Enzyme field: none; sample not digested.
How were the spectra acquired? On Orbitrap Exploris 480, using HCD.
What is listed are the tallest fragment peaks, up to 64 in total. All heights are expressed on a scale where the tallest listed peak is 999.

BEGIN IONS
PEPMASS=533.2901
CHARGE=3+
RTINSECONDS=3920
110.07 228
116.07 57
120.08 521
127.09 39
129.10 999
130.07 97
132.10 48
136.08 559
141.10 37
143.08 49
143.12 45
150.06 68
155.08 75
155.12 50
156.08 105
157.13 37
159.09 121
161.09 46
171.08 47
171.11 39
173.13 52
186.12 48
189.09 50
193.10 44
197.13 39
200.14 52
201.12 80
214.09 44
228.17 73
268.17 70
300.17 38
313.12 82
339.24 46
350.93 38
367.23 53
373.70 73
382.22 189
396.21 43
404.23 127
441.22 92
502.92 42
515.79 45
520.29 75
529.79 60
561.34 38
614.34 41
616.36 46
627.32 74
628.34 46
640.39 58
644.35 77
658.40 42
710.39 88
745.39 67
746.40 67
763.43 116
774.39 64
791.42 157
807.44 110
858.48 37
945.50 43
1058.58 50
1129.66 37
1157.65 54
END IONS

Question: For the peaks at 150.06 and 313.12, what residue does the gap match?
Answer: A gap of 163.06 fits tyrosine (Y), residue mass 163.06.

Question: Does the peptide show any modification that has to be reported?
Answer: No modifications to list.

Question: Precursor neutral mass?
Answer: 1596.848 Da, found by subtracting 1.00728 from the m/z and multiplying the difference by 3.

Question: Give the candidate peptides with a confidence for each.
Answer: KDRPFFPGLVKYM
Conf.: 0.99

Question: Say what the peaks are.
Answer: 150.06 [y1]; 313.12 [y2]; 441.22 [y3]; 710.39 [y6]; 807.44 [y7]; 404.23 [y7++]; 644.35 [b5]; 791.42 [b6]; 396.21 [b6++]; 945.50 [b8]; 1058.58 [b9]; 529.79 [b9++]; 1157.65 [b10]; 382.22 [b3-H2O]; 627.32 [b5-NH3]; 774.39 [b6-NH3]; 616.36 [a5]; 763.43 [a6]; 1129.66 [a10]; 127.09 [int PG-CO]; 143.12 [int GL-CO]; 155.08 [int PG]; 171.11 [int GL]; 228.17 [int VK]; 268.17 [int PGL]; 367.23 [int PGLV]; 658.40 [int PGLVKY]; 120.08 [immonium F]; 136.08 [immonium Y]

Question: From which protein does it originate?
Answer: Putative nucleoside diphosphate kinase (NME2P1, O60361, Homo sapiens), residues 41 to 53; number of other genes with the same peptide: 1.

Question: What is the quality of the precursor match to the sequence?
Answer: The theoretical value, m/z 533.2902, yields a relative error of -0.1 ppm.